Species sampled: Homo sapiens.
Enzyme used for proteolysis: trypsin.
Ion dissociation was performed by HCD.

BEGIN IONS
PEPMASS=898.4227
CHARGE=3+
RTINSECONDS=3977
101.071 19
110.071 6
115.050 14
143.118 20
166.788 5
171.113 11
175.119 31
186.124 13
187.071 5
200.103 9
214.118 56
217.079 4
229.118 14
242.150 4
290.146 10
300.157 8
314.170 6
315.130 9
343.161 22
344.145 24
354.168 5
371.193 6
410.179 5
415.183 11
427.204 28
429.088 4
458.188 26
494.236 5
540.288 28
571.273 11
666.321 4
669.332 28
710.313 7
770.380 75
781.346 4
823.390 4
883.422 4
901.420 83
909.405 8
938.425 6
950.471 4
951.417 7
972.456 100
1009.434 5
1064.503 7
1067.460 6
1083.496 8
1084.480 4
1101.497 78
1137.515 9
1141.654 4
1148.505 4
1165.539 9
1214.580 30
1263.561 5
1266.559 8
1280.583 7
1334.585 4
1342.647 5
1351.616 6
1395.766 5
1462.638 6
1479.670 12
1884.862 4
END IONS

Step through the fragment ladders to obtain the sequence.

Precursor neutral mass is 2692.246 Da (m/z 898.4227, charge state 3+).

The y series goes from the C-terminus, and its starting value is water plus a proton (19.018):
y1 175.119: +156.101 = R
y2 290.146: +115.027 = D
y3 427.204: +137.058 = H
y4 540.288: +113.084 = L/I
y5 669.332: +129.044 = E
y6 770.380: +101.048 = T
y7 901.420: +131.040 = M
y8 972.456: +71.036 = A
y9 1101.497: +129.041 = E
y10 1214.580: +113.083 = L/I
y11 1342.647: +128.067 = Q
MH+ minus the last y ion: 1350.61 = residues left unassigned

Stepping through the b ions from the N-terminus, beginning from a proton (1.007):
b? 115.050: +114.043 = tentatively N, or G + G
b? 214.118: +99.068 = V
b? 343.161: +129.043 = E
b? 458.188: +115.027 = D
b? 571.273: +113.085 = L/I
b? 951.417: +380.144 = residues left unassigned
b? 1064.503: +113.086 = L/I
b? 1165.539: +101.036 = T
b? 1280.583: +115.044 = D
b? 1351.616: +71.033 = A
b? 1479.670: +128.054 = Q

Combined: [114.043]VEDL[380.144]LTDAQLEAMTELHDR. These steps give only the mass of each gap. Leu and Ile weigh the same, so both are written L.

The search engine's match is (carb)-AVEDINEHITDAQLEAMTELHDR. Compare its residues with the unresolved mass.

114.043 = (carb)-A (calculated 114.043)
380.144 = NEH (calculated 380.144)
Its calculated mass is 2692.240 Da, and the precursor gives 2692.246.

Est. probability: 99%
Assignments: imm. Q = 101.071, imm. H = 110.071, b1 = 115.050, y1 = 175.119, a2 = 186.124, internal-DA = 187.071, internal-AQ = 200.103, b2 = 214.118, internal-VE = 229.118, internal-QL = 242.150, y2 = 290.146, internal-LEA = 314.170, internal-DAQ = 315.130, b3 = 343.161, internal-VED = 344.145, internal-QLE = 371.193, y3-NH3 = 410.179, y3 = 427.204, b4 = 458.188, internal-INEH = 494.236, y4 = 540.288, b5 = 571.273, y5 = 669.332, y6 = 770.380, y7 = 901.420, b8 = 951.417, y8 = 972.456, b9 = 1064.503, y9-H2O = 1083.496, y9-NH3 = 1084.480, y9 = 1101.497, b10 = 1165.539, y10 = 1214.580, b11 = 1280.583, b12-NH3 = 1334.585, y11 = 1342.647, b12 = 1351.616, b13-NH3 = 1462.638, b13 = 1479.670